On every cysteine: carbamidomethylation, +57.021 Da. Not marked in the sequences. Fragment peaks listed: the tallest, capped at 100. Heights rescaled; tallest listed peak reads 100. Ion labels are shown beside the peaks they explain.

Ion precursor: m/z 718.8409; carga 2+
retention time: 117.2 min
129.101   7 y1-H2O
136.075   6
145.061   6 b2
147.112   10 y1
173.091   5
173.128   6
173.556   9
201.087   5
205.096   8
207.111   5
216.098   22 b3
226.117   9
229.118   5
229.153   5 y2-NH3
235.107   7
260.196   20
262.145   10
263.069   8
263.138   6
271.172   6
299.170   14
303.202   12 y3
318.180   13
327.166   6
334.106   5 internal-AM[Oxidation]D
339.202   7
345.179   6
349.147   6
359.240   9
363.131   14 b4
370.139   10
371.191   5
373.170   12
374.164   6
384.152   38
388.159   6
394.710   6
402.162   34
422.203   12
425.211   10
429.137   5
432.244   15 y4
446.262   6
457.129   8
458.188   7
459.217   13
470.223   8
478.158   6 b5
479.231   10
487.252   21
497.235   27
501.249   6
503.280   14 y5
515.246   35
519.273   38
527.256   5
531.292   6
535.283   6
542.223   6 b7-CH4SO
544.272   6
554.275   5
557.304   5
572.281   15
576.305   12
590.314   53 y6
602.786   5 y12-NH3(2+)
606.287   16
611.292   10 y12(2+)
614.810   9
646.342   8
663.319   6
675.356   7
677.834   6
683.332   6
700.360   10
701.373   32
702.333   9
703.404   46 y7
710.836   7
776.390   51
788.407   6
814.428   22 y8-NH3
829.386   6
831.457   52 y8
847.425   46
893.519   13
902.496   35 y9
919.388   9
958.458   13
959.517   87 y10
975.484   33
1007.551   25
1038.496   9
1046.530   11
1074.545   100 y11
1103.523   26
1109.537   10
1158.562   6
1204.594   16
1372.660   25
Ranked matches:
  SGAM[Oxidation]DGAQLSAEGVK | 99%
Modified residues: oxidation on M4
Formula: C57H97N17O24S
Monoisotopic mass: 1435.6613 Da
Precursor mass error: +4.1 ppm
Bonds covered: 12 of 14
Source protein: Large ribosomal subunit protein uL10 (rplJ, A0A0V8S0A6)
Position in protein: 107-121
Protein's organism: Schaalia odontolytica
Stretches of unproven order: S1-G2, G13-V14

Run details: Sample species: Schaalia odontolytica. Cells grown 24 h in BHI; SDS boiling, freeze-thaw and washes to purify cell walls; mutanolysin release of cell wall proteins; FASP trypsin digestion; C18 cleanup; nanoLC-MS/MS on Orbitrap Fusion. Recorded for this sample: material: cell wall; medium: brain heart infusion (BHI) broth; time: 24 h growth; extract: mutanolysin-released cell wall proteins. The enzyme used for digestion was trypsin. Instrument of acquisition: Orbitrap Fusion.